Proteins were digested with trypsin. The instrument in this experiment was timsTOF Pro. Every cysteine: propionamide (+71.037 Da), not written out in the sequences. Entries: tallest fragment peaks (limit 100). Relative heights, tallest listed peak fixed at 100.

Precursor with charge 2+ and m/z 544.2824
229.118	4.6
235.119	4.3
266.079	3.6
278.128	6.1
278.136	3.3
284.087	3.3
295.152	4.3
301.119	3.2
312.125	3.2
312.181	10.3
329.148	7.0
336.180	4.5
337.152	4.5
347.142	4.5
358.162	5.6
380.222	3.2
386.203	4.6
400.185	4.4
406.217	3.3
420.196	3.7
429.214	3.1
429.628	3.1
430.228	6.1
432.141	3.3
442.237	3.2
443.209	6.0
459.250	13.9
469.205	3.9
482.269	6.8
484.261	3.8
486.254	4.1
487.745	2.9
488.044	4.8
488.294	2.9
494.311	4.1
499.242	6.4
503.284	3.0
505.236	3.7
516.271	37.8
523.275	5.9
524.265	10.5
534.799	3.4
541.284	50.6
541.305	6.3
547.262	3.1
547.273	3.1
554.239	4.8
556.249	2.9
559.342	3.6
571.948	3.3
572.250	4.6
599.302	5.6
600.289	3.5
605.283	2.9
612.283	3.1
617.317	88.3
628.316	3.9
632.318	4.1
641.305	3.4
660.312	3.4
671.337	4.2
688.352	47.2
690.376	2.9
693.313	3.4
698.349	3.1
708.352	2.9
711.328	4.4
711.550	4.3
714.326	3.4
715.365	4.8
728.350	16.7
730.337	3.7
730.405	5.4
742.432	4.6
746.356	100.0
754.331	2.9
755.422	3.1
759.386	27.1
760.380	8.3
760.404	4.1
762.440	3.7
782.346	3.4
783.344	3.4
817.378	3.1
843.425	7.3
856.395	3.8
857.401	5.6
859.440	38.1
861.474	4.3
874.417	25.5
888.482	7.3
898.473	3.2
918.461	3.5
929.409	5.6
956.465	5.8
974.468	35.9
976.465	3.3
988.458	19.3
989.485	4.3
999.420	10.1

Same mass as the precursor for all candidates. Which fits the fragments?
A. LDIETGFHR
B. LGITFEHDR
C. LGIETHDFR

Option A.

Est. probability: 99%
Interpreted peaks:
312.181,y2
459.250,y3
516.271,y4
617.317,y5
746.356,y6
859.440,y7
430.228,y7++
974.468,y8
487.745,y8++
229.118,b2
295.152,y2-NH3
499.242,y4-NH3
599.302,y5-H2O
600.289,y5-NH3
728.350,y6-H2O
956.465,y8-H2O
358.162,internal DIE
443.209,internal TGFH